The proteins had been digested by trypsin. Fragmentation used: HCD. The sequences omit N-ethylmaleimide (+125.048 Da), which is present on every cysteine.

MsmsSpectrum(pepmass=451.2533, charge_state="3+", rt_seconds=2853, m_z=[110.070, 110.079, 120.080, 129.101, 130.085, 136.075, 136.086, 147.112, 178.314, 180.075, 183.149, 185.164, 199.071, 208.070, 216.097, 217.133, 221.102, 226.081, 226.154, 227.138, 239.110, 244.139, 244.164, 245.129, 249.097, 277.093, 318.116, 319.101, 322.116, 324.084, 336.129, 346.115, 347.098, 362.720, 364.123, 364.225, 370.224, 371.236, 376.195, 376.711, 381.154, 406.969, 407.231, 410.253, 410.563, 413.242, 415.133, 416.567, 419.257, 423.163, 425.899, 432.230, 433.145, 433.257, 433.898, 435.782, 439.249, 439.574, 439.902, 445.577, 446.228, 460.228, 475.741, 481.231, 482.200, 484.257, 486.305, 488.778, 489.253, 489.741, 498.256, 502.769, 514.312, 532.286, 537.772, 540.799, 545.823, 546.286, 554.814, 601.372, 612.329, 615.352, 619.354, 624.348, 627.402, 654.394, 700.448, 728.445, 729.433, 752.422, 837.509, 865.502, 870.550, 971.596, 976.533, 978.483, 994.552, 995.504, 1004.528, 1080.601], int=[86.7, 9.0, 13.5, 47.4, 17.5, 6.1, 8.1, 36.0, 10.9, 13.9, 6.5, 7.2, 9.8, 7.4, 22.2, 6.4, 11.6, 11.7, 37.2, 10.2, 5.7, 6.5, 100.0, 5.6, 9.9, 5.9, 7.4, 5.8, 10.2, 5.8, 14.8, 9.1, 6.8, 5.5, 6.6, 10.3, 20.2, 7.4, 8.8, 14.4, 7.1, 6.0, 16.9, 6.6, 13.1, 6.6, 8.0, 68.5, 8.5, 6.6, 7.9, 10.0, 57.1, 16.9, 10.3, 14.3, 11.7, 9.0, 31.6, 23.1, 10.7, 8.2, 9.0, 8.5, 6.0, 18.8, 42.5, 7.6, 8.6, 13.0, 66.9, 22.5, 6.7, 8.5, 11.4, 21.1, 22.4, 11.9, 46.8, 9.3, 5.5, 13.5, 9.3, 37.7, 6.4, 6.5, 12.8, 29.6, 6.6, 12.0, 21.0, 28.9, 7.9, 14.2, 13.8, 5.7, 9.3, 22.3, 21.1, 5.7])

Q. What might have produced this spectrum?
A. NEHTIRPFIPK, probability 99%

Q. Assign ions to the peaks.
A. {"immonium H": 110.070, "immonium F": 120.080, "y1-H2O": 129.101, "y1-NH3": 130.085, "y1": 147.112, "a2": 216.097, "b2-H2O": 226.081, "y2-H2O": 226.154, "y2-NH3": 227.138, "y2": 244.164, "b3-NH3": 364.123, "y9+++": 370.224, "b6++": 376.195, "b3": 381.154, "y10+++": 413.242, "y7++": 435.782, "precursor-NH3+++": 445.577, "b4": 482.200, "y8++": 486.305, "b8-H2O++": 489.253, "b8-NH3++": 489.741, "b8++": 498.256, "internal-IRPF": 514.312, "y9-H2O++": 545.823, "b9-NH3++": 546.286, "y5": 601.372, "y10++": 619.354, "y7": 870.550, "y8": 971.596, "b8-NH3": 978.483, "b8": 995.504}